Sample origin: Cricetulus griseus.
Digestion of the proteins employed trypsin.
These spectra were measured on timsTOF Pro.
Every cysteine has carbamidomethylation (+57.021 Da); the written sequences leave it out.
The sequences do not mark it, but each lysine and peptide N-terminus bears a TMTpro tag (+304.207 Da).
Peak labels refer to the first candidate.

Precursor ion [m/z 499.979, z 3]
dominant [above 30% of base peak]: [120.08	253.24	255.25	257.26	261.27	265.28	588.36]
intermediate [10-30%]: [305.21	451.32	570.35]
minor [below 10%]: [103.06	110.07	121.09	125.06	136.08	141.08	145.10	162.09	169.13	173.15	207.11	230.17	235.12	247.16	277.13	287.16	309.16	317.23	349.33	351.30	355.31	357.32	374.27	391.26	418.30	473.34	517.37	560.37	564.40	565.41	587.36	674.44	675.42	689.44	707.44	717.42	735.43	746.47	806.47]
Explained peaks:
120.08 Imm-F
121.09 Imm-F isotope
305.21 intact tag
374.27 a1
451.32 y1
473.34 a2
560.37 a3
564.40 y2
570.35 b3-H2O
588.36 b3
707.44 a4
717.42 b4-H2O
735.43 b4
746.47 y4-NH3
806.47 b5
Match: PVSFAQLK
Probability: 99%
Alternative assignments: none
PTMs: only the fixed ones | Theoretical neutral mass: 1496.9212 Da | Termini: one end was not made by the enzyme | Order not shown by the fragments: P1-S3